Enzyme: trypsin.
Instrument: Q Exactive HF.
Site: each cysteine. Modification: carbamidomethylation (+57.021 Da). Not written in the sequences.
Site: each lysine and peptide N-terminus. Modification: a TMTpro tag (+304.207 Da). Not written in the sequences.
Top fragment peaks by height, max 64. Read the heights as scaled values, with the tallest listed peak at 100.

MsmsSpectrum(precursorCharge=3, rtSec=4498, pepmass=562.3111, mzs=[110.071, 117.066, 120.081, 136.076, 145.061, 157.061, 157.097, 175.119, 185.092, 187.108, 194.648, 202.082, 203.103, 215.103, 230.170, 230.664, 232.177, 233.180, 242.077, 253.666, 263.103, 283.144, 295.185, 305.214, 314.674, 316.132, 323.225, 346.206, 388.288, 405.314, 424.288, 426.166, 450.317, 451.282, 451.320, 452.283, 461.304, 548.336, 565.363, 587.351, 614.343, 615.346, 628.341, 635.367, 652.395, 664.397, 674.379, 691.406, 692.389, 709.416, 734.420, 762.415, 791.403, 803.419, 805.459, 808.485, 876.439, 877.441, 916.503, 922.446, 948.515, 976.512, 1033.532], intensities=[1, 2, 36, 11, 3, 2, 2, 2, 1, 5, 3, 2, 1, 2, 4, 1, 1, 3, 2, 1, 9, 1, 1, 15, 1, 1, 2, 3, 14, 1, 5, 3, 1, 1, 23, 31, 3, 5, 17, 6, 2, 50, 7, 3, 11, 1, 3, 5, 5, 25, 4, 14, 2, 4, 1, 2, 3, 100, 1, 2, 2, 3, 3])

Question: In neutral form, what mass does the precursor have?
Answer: The calculation (m/z − 1.00728) × 3 returns 1683.911 Da.

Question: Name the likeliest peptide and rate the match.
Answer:
* FYFDVGSNK [99%]

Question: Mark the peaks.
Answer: {"117.066": "int. GS-CO", "120.081": "imm. F", "136.076": "imm. Y", "145.061": "int. GS", "157.097": "int. VG", "187.108": "int. DV-CO", "202.082": "int. SN", "215.103": "int. DV", "263.103": "int. FD", "305.214": "intact tag", "346.206": "y4-H2O++", "424.288": "a1+", "426.166": "int. YFD", "451.320": "y1+", "452.283": "b1+", "548.336": "y2-NH3+", "565.363": "y2+", "587.351": "a2+", "615.346": "b2+", "635.367": "y3-NH3+", "652.395": "y3+", "691.406": "y4-H2O+", "692.389": "y4-NH3+", "709.416": "y4+", "734.420": "a3+", "762.415": "b3+", "808.485": "y5+", "877.441": "b4+", "948.515": "a5+", "976.512": "b5+", "1033.532": "b6+"}

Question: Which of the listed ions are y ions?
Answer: y1, y2, y3, y4 and y5.

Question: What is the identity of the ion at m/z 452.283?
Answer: m/z 452.283 represents b1+, namely the first residue (F), charge 1+.

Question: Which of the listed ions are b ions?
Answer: b1, b2, b3, b4, b5 and b6.

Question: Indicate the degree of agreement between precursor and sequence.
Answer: The error is -0.2 ppm, given a calculated m/z of 562.3112.